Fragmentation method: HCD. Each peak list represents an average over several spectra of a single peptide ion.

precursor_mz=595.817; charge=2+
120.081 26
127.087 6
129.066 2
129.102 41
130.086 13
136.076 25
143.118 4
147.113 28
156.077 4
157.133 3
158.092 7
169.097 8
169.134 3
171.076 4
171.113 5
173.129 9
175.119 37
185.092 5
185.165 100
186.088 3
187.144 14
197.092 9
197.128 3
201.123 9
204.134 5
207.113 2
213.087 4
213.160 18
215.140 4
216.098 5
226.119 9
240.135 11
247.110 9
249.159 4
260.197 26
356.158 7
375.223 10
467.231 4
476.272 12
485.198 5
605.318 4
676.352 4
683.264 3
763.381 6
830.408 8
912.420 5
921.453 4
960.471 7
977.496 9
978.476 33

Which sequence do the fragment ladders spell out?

For precursor m/z 595.817 and charge 2+: neutral mass 1189.619 Da.

Reading the y ions from the C-terminus, with water plus a proton (19.018) as the start:
y1 147.113: +128.095 = K
y2 260.197: +113.084 = L/I
y3 375.223: +115.026 = perhaps D
y4 476.272: +101.049 = T
y5 605.318: +129.046 = E
y6 676.352: +71.034 = A
y7 763.381: +87.029 = S
y9 921.453: +158.072 = tentatively A + S, or G + T, order unknown
y10 978.476: +57.023 = G
The whole peptide (MH+) lies 212.15 above the last y ion, matching tentatively L/I + V, order unknown

What the steps support is {212.15}G{158.072}SAET{115.026}LK; they leave the rest open. Leu and Ile weigh the same, so both are written L.

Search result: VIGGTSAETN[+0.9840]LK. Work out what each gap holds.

- VI: calculated 212.152, observed 212.15
- GT: calculated 158.069, observed 158.072
- N[+0.9840]: calculated 115.027, observed 115.026
Calculated mass 1189.619 Da; observed 1189.619 Da.

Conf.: near certain
Marked peaks: 185.165 a2 | 129.102 y1-H2O | 978.476 y10 | 147.113 y1 | 260.197 y2 | 213.160 b2 | 130.086 y1-NH3 | 476.272 y4 | 375.223 y3 | 960.471 y10-H2O | 763.381 y7 | 171.113 int. IG | 216.098 int. GGT | 143.118 int. IG-CO | 676.352 y6 | 605.318 y5 | 921.453 y9